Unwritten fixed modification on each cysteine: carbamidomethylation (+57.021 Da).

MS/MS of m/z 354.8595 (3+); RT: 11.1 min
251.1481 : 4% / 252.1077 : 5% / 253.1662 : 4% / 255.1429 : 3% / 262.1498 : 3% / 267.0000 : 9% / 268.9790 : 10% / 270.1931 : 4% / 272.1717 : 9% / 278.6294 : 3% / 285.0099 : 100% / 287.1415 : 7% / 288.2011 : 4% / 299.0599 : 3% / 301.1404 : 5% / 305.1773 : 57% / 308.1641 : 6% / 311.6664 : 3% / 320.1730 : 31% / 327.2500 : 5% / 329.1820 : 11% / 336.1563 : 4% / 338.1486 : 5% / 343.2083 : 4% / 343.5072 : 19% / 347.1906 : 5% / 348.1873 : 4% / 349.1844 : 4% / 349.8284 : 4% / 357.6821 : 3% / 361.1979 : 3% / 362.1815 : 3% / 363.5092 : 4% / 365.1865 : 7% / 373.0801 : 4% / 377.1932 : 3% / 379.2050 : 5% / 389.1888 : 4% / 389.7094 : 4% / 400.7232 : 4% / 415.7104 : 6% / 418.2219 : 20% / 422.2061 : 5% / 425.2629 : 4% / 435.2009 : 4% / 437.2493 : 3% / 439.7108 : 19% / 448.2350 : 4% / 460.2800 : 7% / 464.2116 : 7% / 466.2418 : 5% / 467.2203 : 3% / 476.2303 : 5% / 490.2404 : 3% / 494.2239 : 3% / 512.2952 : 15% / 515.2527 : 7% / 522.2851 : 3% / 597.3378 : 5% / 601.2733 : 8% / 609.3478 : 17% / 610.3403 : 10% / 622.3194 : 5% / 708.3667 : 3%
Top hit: NLGGVKEMSK [strong, 90%]
Theoretical neutral mass: 1061.5539 Da | Intensity explained: 10% | Bond coverage: 6 of 9 | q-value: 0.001 | Protein: Small ribosomal subunit protein uS2 (rpsB, Q1D1H9) | Position in protein: 150-159 | Protein's organism: Myxococcus xanthus | Neutral mass: 1061.557 Da
Fragment ions: 311.6664: y5^2, 349.1844: p-NH3^3, 361.1979: y6^2, 365.1865: y3, 389.7094: y7^2, 418.2219: y8^2, 466.2418: y9-NH3^2, 494.2239: y4, 622.3194: y5

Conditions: Taxonomy: Myxococcus xanthus DK 1622. The sample: strain: DK1622 background; material: cells. Proteins were digested with trypsin. Acquisition details: instrument Orbitrap Exploris 480, fragmentation HCD.